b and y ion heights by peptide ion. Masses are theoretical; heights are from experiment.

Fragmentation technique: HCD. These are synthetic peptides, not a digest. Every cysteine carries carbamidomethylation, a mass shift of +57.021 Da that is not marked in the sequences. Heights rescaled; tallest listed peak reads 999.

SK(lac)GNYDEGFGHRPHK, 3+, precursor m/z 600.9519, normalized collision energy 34
147.113	101	y1
288.155	235	b2
345.177	122	b3
381.224	163	y3
468.252	62	y8^2
532.773	166	y9^2
537.326	97	y4
590.286	102	y10^2
671.818	141	y11^2
674.385	97	y5
728.839	122	y12^2
731.406	215	y6
757.350	999	y13^2
857.408	54	y14^2
878.474	56	y7
935.496	214	y8
1064.538	88	y9
1179.565	83	y10
1342.629	34	y11

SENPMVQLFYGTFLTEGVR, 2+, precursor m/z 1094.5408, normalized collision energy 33
175.119	275	y1
217.082	196	b2
331.125	193	b3
331.209	322	y3
428.178	222	b4
561.299	161	y5
658.286	79	b6
922.499	120	y8
979.521	656	y9
1142.584	783	y10
1289.652	999	y11
1402.737	578	y12
1530.795	837	y13
1629.864	412	y14

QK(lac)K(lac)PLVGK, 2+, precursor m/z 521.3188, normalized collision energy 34
147.113	482	y1
204.134	999	y2
303.203	510	y3
313.679	29	b4^2
329.182	229	b2
357.231	36	y6^2
416.287	107	y4
513.340	981	y5
529.298	223	b3
626.351	43	b4
713.456	462	y6
739.435	48	b5
913.572	38	y7

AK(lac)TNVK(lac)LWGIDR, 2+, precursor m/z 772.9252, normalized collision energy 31
175.119	599	y1
272.160	999	b2
290.146	241	y2
403.230	53	y3
450.263	11	b7^2
460.251	485	y4
529.803	42	y8^2
586.320	968	b5
628.356	31	b10^2
646.331	597	y5
685.869	20	b11^2
759.415	616	y6
786.436	55	b6
899.520	54	b7
959.531	767	y7
1058.599	152	y8
1142.620	5	b9
1172.642	410	y9
1255.704	5	b10
1273.690	928	y10
1370.731	3	b11

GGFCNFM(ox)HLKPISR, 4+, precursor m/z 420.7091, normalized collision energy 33
115.050	77	b2
175.119	175	y1
236.648	181	y4^2
262.119	46	b3
262.151	152	y2
284.180	7	y7^3
300.695	35	y5^2
375.235	155	y3
425.767	199	y7^2
472.288	999	y4
499.284	71	y8^2
572.818	80	y9^2
600.383	279	y5
629.840	65	y10^2
713.467	241	y6
850.526	117	y7
997.561	8	y8

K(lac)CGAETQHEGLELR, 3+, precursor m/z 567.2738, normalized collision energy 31
175.119	566	y1
288.203	440	y2
417.246	193	y3
418.175	274	b3
427.230	617	y7^2
489.213	44	b4
530.330	52	y4
541.783	172	y9^2
585.746	35	b10^2
587.351	555	y5
606.304	316	y10^2
641.823	122	y11^2
670.334	999	y12^2
716.394	513	y6
750.349	41	y13^2
853.453	475	y7
981.511	78	y8
1082.559	63	y9
1211.601	27	y10
1282.639	22	y11

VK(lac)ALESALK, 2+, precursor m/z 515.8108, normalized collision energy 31
147.113	196	y1
260.197	157	y2
300.192	369	b2
331.234	104	y3
371.229	169	b3
418.266	240	y4
466.277	213	y8^2
547.309	77	y5
613.356	6	b5
660.393	195	y6
700.388	14	b6
731.430	999	y7
771.425	41	b7
931.546	240	y8